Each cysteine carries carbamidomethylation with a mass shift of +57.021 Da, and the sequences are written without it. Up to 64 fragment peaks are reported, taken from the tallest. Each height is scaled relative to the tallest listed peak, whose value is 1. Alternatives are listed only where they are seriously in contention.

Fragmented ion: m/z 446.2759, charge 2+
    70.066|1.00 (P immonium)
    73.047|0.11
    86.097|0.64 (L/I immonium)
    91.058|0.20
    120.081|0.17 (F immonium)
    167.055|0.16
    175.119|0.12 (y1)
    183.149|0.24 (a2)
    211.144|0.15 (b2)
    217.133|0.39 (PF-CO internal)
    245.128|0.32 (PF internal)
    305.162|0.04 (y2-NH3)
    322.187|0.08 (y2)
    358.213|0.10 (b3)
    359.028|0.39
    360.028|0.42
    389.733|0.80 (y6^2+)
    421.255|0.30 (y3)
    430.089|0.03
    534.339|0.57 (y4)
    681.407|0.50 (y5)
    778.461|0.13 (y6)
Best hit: LPFIVFR
Assignment confidence: 0.99
Runners-up: none close
Modified residues: none | Chemical formula: C46H70N10O8 | Precursor mass error: -0.6 ppm | Share of listed intensity explained: 81% | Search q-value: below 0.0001 | Source protein: Phosphoacetylglucosamine mutase (pgm-3, Q19680) | Position in protein: 44-50 | Observed mass: 890.537 Da

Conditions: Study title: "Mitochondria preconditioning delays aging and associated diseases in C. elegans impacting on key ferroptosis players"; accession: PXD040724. Organism(s): Caenorhabditis elegans. The study asks whether mild iron depletion, through frataxin silencing or the iron chelator bipyridine, protects C. elegans against hypoxia-, age- and proteotoxicity-induced neuromuscular decline, possibly by counteracting ferroptosis. Proteomics of worm lysates was used to examine the mechanism. Recorded for this sample: material: whole worms; extract: tryptic digest of worm lysate. Digestion: trypsin. The data come from Q Exactive.